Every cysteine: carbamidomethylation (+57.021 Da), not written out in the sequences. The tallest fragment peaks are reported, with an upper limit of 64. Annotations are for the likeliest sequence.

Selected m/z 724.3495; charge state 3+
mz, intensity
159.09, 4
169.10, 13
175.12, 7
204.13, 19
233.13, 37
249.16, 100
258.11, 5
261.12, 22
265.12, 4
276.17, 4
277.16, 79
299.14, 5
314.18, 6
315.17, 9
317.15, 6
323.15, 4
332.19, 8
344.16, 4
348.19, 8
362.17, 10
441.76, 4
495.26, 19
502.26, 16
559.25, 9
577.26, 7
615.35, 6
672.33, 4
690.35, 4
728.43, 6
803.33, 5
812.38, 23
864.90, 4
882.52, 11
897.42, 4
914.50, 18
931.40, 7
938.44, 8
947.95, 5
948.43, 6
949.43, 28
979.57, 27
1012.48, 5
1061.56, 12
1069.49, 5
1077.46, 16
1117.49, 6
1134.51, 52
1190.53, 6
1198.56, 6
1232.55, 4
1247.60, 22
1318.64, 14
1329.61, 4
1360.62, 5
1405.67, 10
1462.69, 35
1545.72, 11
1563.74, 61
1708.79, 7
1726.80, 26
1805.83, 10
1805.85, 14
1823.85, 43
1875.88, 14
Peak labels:
204.13	y2
332.19	y3
495.26	y4
812.38	y6
949.43	y7
1134.51	y9
1247.60	y10
1318.64	y11
1405.67	y12
1462.69	y13
1563.74	y14
1726.80	y15
1823.85	y16
947.95	y17++
277.16	b2
348.19	b3
314.18	y3-H2O
315.17	y3-NH3
1117.49	y9-NH3
559.25	y9-NH3++
1545.72	y14-H2O
1708.79	y15-H2O
1805.85	y16-H2O
249.16	a2
169.10	int AP
233.13	int PY-CO
261.12	int PY
265.12	int YT
317.15	int TGSA
323.15	int GQH
344.16	int PYT-H2O
362.17	int PYT
577.26	int PYTGSA
159.09	Imm-W
Peptide call: YLAPYTGSAIGQHWMYQGK
Probability: 0.99
Alternative assignments: none in contention
Modifications: none; Error: -1.8 ppm; Bond coverage: 14 of 18; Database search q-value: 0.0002; Measured neutral mass: 2170.027 Da

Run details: Organism: Streptomyces rimosus subsp. rimosus. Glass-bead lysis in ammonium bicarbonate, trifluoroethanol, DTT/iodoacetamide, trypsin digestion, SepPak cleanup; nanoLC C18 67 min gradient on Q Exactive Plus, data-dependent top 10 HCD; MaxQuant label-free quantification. Experimental condition: material: cells. Proteins were subjected to digestion with trypsin. These are deconvoluted peaks, so an ion of higher charge, the precursor included, can appear at its 1+ m/z.